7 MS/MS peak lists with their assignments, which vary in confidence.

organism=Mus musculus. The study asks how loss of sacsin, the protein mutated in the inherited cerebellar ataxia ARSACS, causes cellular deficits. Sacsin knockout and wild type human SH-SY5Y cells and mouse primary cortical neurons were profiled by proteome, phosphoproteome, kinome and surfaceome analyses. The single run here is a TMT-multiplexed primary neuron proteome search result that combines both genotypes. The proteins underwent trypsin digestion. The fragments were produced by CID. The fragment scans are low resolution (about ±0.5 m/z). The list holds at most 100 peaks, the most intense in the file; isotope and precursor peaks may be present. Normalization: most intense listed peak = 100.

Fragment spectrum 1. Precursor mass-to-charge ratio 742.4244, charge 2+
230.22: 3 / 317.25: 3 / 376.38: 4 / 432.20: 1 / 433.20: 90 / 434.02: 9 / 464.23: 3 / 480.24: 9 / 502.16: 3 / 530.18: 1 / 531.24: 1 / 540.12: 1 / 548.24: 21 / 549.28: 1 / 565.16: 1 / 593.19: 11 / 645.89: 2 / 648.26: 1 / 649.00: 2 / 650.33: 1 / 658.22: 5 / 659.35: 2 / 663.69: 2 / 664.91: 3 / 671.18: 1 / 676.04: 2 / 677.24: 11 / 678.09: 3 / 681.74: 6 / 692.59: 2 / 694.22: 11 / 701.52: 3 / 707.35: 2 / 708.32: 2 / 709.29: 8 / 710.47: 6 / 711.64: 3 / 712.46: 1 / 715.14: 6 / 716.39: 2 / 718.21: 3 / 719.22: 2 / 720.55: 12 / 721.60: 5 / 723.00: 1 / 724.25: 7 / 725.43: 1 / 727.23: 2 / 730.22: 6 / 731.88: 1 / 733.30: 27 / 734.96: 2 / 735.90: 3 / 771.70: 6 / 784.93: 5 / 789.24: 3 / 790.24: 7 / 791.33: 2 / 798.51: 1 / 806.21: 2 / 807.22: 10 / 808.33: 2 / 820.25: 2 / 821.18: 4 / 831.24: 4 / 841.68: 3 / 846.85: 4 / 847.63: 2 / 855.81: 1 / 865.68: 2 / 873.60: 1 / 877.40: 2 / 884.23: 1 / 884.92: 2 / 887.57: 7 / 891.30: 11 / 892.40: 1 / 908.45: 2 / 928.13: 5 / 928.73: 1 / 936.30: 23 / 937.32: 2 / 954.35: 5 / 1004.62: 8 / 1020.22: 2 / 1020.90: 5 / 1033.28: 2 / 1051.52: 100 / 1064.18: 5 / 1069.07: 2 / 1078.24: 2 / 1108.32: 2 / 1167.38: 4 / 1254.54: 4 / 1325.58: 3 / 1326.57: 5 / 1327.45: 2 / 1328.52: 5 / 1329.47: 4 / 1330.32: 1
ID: [TMT6plex]-SYLTLEN[Deamidated]GK[TMT6plex] - very strong, 99%
Molecular formula: C61[13C]8H112N12[15N]2O21 | Matched intensity: 60% | Taxon: Mus musculus | Stretches of unproven order: G8-K9
Explained peaks:
b1 317.25
y2 433.20
y2 13C 434.02
b2 480.24
y3 548.24
y3 13C 549.28
b3 593.19
y4 677.24
y4 13C 678.09
b4 694.22
p-H2O(2+) 733.30
b5-H2O 789.24
y5 790.24
y5 13C 791.33
b5 807.22
b5 13C 808.33
y6 891.30
y6 13C 892.40
b6 936.30
b6 13C 937.32
b7-H2O 1033.28
b7 1051.52
y8 1167.38

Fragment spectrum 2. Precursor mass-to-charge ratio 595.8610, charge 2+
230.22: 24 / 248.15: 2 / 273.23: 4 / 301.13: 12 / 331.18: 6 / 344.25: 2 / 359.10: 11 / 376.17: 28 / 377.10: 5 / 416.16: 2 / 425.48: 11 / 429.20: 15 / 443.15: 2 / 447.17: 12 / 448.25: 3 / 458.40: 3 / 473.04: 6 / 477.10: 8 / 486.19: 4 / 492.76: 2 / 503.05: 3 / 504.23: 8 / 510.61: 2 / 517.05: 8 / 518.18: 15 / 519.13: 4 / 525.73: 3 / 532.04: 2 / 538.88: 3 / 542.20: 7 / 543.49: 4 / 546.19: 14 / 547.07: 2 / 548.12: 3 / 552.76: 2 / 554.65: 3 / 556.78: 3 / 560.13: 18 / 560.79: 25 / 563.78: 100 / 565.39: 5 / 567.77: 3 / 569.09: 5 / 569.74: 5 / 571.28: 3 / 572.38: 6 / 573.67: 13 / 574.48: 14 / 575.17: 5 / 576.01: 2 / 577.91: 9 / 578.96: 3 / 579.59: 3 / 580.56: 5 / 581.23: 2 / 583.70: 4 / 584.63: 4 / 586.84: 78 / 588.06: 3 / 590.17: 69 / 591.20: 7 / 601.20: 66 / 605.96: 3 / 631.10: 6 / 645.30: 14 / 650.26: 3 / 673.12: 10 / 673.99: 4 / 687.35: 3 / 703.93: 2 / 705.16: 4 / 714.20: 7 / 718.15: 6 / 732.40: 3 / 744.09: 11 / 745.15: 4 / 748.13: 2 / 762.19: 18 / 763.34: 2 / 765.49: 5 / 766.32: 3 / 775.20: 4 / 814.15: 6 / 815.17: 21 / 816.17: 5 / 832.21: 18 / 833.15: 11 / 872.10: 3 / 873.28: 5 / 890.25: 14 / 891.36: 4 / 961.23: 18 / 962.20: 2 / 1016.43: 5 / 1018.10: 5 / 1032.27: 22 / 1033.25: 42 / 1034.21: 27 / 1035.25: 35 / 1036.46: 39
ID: K[TMT6plex]DSASPK[TMT6plex] - weak, 45% or [TMT6plex]-AQGDLTK[TMT6plex] - very weak, 30%
The fragments do not clearly separate these candidates.
Explained peaks for the first candidate:
y1-NH3 359.10
y1 376.17
y1 13C 377.10
y3 or b3 560.13
p-H2O(2+) 586.84
b6 815.17
b6 13C 816.17

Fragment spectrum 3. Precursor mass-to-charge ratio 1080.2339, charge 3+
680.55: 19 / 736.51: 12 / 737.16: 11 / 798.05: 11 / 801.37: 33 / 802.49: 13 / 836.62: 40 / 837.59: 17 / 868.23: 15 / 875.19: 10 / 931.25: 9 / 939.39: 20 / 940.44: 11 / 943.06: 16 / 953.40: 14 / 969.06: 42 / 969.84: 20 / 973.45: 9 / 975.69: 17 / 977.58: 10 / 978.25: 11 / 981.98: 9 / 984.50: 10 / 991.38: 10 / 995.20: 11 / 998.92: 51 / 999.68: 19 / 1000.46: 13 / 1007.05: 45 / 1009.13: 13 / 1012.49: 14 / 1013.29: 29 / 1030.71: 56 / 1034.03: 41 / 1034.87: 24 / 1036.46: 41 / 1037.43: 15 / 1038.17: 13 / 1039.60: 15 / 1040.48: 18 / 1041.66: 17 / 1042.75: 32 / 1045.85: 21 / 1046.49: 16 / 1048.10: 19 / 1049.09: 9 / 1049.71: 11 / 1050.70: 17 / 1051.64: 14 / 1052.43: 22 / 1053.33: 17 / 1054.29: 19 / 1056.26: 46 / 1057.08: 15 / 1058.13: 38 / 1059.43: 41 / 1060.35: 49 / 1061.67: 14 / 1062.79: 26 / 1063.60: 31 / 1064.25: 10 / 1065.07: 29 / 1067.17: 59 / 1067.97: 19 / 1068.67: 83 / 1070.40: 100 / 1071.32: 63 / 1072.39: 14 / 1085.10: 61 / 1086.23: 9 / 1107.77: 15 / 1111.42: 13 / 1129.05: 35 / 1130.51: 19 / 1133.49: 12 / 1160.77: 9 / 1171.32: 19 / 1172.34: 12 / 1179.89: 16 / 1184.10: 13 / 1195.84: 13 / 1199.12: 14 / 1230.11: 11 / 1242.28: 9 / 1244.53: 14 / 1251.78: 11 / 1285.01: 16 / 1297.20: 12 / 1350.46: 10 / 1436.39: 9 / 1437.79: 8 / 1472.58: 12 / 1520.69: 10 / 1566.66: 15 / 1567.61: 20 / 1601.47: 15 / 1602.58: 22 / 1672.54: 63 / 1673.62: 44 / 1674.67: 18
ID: [TMT6plex]-LLDQC[Carbamidomethyl]ENQELEAPGGIATPPVYGQLLAL - strong, 90%
Molecular formula: C141[13C]4H233N34[15N]O46S | Matched intensity: 14% | Taxon: Mus musculus | Stretches of unproven order: L1-L10, E11-I16, A17-T18, P20-L28
Explained peaks:
y9 973.45
b16(2+) 998.92
y10 1070.40
y10 13C 1071.32
b18(2+) 1085.10
b19(2+) 1133.49
b10 1472.58

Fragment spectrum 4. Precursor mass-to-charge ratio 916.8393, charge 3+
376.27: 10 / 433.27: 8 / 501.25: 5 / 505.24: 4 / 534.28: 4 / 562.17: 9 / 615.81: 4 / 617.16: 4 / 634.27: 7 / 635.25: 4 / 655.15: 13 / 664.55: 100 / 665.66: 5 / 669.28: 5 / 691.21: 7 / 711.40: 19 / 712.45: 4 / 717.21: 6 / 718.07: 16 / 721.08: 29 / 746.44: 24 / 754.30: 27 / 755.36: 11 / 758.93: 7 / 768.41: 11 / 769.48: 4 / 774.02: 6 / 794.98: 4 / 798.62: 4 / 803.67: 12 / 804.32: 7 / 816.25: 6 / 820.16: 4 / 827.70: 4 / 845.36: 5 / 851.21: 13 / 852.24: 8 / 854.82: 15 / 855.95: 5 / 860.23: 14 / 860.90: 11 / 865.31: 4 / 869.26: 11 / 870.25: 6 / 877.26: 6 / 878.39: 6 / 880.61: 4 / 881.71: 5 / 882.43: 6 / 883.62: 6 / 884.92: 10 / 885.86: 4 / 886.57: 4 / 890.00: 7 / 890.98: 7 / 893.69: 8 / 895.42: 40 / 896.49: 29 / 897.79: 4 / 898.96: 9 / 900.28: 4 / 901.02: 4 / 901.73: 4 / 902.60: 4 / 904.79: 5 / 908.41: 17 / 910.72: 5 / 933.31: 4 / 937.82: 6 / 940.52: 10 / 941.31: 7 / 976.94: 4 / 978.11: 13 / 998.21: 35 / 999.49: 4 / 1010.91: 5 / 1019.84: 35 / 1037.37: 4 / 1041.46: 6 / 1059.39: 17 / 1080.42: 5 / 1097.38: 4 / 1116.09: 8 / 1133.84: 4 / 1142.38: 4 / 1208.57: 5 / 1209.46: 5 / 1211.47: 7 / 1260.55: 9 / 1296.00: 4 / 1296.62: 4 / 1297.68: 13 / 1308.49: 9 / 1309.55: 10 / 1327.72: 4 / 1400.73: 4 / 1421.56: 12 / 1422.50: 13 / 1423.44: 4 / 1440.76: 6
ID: [TMT6plex]-PGVIDSK[TMT6plex]GDIPGLGDDGYGTK[TMT6plex] - very strong, 99%
Molecular formula: C113[13C]12H201N26[15N]3O39 | Matched intensity: 39% | Taxon: Mus musculus | Stretches of unproven order: P1-D5, S6-D9, P11-L13, G14-D15, G17-Y18, G19-T20
Explained peaks:
y1 376.27
y3 534.28
y11(2+) 655.15
b9(2+) 664.55
y12(2+) or b5 711.40
b10(2+) 721.08
y5 754.30
y5 13C 755.36
b13(2+) 854.82
y6 869.26
y6 13C 870.25
b15(2+) 940.52
b16(2+) 998.21
y16(2+) 1019.84
y8 1041.46
y11 1308.49
b9-H2O 1309.55
b9 1327.72
y12 1421.56
b10 1440.76

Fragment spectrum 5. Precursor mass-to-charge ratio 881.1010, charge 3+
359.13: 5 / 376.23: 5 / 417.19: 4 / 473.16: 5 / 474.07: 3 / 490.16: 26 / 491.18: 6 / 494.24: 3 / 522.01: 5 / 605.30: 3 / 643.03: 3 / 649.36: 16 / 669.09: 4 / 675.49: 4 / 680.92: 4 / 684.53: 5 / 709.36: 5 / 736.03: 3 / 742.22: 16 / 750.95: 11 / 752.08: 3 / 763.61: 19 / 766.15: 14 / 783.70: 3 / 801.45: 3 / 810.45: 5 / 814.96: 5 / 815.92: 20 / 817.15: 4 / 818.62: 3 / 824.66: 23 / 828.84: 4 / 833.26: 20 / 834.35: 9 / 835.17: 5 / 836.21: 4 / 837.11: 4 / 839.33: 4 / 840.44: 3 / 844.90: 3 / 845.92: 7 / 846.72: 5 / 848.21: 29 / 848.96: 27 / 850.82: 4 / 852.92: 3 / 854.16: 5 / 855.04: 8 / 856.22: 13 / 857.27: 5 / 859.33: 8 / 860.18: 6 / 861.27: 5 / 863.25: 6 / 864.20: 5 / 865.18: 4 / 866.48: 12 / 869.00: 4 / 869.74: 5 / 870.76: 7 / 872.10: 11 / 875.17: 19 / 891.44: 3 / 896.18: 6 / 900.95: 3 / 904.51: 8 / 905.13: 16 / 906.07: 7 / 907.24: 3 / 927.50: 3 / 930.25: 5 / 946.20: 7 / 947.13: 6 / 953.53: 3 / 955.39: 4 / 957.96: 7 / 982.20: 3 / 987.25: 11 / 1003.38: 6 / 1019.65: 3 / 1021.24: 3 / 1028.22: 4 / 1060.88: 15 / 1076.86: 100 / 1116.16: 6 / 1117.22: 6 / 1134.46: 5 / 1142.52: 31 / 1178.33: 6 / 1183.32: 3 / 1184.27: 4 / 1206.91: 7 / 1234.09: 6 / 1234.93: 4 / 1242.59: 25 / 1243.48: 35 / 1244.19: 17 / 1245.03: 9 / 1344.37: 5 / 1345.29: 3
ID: [TMT6plex]-EYFGGFGEVESIELPMDNK[TMT6plex] + a sodium ion in place of a proton (+21.982 Da) (site open) - strong, 90%
Taxon: Mus musculus
Explained peaks:
y1 376.23
y2 490.16
y2 13C 491.18
b2 522.01
y3 605.30
y9(2+) 649.36
b3 669.09
y11(2+) or b12-H2O(2+) 763.61
y5 833.26
y5 13C 834.35
b13(2+) 848.21
y13(2+) 856.22
p-H2O(3+) 875.17
b14(2+) 905.13
b7 987.25
y17(2+) 1060.88
b17(2+) 1076.86
y18(2+) 1142.52
b10 1344.37
b10 13C 1345.29

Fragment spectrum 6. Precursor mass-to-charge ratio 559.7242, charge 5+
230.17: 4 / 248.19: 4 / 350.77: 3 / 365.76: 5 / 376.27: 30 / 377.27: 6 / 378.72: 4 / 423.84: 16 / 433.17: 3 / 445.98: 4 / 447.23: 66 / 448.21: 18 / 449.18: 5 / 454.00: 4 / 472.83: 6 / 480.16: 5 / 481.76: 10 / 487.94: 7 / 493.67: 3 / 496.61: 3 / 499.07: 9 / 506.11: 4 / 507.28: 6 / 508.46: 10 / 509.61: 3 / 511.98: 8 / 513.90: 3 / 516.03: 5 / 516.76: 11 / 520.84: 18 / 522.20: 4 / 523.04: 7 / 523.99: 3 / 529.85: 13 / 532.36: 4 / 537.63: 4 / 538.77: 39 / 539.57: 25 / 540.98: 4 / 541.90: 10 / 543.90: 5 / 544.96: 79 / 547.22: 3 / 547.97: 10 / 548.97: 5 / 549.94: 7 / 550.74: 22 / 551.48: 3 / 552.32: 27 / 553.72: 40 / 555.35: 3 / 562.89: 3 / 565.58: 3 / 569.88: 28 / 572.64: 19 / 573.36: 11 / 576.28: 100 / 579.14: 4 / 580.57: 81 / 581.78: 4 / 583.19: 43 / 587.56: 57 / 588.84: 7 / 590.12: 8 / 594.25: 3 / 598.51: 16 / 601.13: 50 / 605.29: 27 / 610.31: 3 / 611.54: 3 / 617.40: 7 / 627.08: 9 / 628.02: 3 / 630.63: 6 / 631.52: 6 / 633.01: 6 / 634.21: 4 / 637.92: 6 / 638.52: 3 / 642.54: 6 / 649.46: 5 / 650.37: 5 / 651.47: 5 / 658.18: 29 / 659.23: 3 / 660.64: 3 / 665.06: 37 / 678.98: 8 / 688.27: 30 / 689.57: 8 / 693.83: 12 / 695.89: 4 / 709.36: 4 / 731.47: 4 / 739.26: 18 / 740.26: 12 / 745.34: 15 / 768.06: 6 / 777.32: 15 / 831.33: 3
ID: [TMT6plex]-K[TMT6plex]LPFAEGLYHFYHNGLAK[TMT6plex] isolated at M+2 - very strong, 98%
Molecular formula: C126[13C]12H205N28[15N]3O30 | Matched intensity: 20% | Taxon: Mus musculus | Stretches of unproven order: L2-A5, E6-H10, F11-H13
Explained peaks:
y1 376.27
y1 13C 377.27
y2 447.23
y2 13C 448.21
b5(2+) 508.46
b1 587.56
y8(2+) 590.12
y4 617.40
b8(2+) or y9(2+) 658.18
b13(3+) 688.27
b15(3+) 745.34

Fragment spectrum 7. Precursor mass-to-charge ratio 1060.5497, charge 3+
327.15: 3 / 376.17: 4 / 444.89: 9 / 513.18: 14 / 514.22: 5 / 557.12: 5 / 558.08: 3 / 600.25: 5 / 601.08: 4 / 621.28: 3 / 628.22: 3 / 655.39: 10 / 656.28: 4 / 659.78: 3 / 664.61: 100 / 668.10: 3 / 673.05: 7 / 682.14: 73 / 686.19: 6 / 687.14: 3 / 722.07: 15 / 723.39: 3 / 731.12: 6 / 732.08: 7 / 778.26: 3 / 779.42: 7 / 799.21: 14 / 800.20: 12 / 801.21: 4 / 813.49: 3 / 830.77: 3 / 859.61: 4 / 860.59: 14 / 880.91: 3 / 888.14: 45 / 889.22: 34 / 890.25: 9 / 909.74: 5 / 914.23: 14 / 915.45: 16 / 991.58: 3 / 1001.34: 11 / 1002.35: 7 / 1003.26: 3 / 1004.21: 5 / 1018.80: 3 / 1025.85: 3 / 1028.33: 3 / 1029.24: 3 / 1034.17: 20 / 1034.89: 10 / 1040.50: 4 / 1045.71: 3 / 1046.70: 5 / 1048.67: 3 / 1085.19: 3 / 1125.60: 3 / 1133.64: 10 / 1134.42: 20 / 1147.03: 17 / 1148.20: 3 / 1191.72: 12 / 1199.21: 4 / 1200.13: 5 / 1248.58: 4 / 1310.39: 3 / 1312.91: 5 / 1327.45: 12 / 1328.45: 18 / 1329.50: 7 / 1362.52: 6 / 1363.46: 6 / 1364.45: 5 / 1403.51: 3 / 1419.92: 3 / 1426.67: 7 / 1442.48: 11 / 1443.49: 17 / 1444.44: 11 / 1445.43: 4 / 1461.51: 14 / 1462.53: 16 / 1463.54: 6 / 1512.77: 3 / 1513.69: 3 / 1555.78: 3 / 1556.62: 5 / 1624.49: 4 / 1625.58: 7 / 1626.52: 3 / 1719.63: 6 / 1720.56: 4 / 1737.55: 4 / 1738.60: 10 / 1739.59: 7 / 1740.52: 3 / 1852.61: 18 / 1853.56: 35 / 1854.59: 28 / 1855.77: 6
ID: [TMT6plex]-VVEEIN[Deamidated]GNNYVYIDPTQLPYDHK[TMT6plex] - strong, 90%
Molecular formula: C139[13C]8H221N31[15N]2O45 | Matched intensity: 49% | Taxon: Mus musculus | Stretches of unproven order: V1-E3, G7-Y10, P15-T16, P19-Y20
Explained peaks:
y1 376.17
y2 513.18
y2 13C 514.22
b3 557.12
y3 628.22
y9(2+) 664.61
b4-H2O 668.10
b10(2+) 682.14
b4 686.19
b4 13C 687.14
b11-H2O(2+) or y10(2+) 722.07
y11(2+) 778.26
b5 799.21
y12(2+) 859.61
y5 888.14
b6 914.23
y6 1001.34
y6 13C 1002.35
b16(2+) 1025.85
y17(2+) 1133.64
b18(2+) 1147.03
y9 1327.45
b10 1362.52
b10 13C 1363.46
y10 1442.48
b11-H2O 1443.49
b11-H2O 13C 1444.44
b11 1461.51
b12 1624.49
b13-H2O 1719.63
b13-H2O 13C 1720.56
b14 1852.61